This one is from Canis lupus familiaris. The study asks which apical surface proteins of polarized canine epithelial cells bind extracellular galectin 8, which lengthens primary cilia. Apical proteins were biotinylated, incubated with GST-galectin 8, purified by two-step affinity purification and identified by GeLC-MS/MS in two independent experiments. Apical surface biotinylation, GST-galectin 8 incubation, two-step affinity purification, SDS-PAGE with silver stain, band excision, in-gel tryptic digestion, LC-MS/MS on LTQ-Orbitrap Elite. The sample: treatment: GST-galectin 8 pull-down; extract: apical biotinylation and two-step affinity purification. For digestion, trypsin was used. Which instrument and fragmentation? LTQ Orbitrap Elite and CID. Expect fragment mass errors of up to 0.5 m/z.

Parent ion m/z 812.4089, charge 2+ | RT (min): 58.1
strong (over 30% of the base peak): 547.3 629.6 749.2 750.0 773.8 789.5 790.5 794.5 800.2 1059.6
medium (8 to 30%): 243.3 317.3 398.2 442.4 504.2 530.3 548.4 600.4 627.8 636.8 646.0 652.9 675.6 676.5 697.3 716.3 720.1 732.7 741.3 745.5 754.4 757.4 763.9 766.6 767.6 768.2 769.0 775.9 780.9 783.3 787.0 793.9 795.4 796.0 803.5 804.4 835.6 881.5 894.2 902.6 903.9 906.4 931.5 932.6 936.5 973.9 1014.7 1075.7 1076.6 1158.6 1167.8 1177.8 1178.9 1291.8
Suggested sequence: WFLTC[Propionamide]INQPQFR
Confidence in the match: 75%
Observed mass: 1622.803 Da
Matched peaks: 530.3 [b4-H2O or y4-NH3]; 547.3 [y4]; 646.0 [y10^2]; 789.5 [y6]; 803.5 [prec-H2O^2]; 835.6 [b6]; 902.6 [y7]; 931.5 [b7-H2O]; 932.6 [b7-H2O 13C]; 1059.6 [b8-H2O or y8-NH3]; 1076.6 [y8]; 1177.8 [y9]; 1178.9 [y9 13C]